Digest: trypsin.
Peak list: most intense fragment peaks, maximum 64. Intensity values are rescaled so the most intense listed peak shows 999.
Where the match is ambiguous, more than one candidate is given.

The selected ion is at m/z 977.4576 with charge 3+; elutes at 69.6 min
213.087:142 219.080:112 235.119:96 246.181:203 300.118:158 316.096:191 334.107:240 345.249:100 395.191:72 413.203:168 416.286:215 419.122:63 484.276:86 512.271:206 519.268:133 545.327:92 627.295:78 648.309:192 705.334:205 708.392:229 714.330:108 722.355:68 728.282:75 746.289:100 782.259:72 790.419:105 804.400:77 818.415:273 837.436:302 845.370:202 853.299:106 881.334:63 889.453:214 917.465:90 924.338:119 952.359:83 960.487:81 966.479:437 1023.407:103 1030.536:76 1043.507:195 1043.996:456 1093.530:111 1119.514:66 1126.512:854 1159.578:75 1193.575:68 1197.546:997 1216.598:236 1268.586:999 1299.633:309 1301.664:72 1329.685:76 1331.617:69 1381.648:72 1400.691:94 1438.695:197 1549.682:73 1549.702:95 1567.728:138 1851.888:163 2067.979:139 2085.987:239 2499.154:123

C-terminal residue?
Lysine, symbol K.

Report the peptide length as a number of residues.
The peptide has 27 residues.

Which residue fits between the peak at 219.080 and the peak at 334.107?
The residue mass of aspartate (D) is 115.027, which matches the gap of 115.027.

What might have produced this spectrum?
#1 MSDPDSLVPHGNIEGIAAC[Carbamidomethyl]EEYEAVVK [very strong]

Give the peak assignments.
int. DP = 213.087 | b2 = 219.080 | int. PH = 235.119 | y2 = 246.181 | int. SDP = 300.118 | b3-H2O = 316.096 | b3 = 334.107 | y3 = 345.249 | int. PDSL = 413.203 | y4 = 416.286 | int. C[Carbamidomethyl]EE = 419.122 | int. PDSLV = 512.271 | int. PHGNI = 519.268 | y5 = 545.327 | int. PHGNIE = 648.309 | y6 = 708.392 | y7 = 837.436 | b8 = 845.370 | y8 = 966.479 | y19²⁺ = 1043.507 | y9 = 1126.512 | y10 = 1197.546 | y11 = 1268.586 | y13 = 1438.695 | b15 = 1549.702 | y14 = 1567.728 | y17 = 1851.888 | y19-H2O = 2067.979 | y19 = 2085.987

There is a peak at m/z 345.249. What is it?
It is y3 at m/z 345.249: the last 3 residues (VVK), charge 1+.

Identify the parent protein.
RVS167 protein (SMACR_07517, A0A8S8ZZY2), residues 85 to 111.